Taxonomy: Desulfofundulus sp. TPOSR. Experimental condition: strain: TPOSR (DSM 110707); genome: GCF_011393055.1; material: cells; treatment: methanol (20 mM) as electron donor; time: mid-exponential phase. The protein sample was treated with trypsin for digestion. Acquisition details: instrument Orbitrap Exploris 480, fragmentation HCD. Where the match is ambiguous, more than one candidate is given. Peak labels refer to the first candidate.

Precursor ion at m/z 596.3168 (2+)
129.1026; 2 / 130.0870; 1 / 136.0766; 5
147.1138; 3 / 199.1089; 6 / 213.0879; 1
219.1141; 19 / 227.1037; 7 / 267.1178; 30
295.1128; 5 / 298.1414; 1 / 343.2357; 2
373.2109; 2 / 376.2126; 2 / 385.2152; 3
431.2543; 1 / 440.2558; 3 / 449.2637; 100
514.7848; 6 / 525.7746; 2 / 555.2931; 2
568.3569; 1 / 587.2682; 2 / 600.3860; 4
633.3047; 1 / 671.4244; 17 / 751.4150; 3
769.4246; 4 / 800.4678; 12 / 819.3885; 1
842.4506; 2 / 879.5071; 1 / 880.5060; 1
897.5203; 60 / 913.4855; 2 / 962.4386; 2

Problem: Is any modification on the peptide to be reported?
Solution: None to report.

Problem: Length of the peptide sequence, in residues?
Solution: It contains 10 residues.

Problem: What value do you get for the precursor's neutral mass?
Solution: M = (m/z − 1.00728) × 2 = 1190.619 Da.

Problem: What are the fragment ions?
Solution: 147.1138 [y1], 343.2357 [y3], 600.3860 [y5], 671.4244 [y6], 800.4678 [y7], 897.5203 [y8], 449.2637 [y8(2+)], 514.7848 [y9(2+)], 295.1128 [b2], 129.1026 [y1-H2O], 130.0870 [y1-NH3], 879.5071 [y8-H2O], 440.2558 [y8-H2O(2+)], 267.1178 [a2], 199.1089 [internal PE-CO], 227.1037 [internal PE], 298.1414 [internal PEA], 555.2931 [internal PEATR], 136.0766 [Y immonium], 880.5060 [y8-H2O M+1]

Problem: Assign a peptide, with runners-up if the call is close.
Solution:
  YMPEATRPVK [near certain]

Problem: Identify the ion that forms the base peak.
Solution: Peak at m/z 449.2637, assigned y8(2+): the last 8 residues (PEATRPVK), charge 2+.

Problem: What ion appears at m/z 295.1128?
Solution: The peak at m/z 295.1128 belongs to b2, i.e. the first 2 residues (YM), charge 1+.

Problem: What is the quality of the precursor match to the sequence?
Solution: Theoretical m/z = 596.3132, thus error = +6.1 ppm.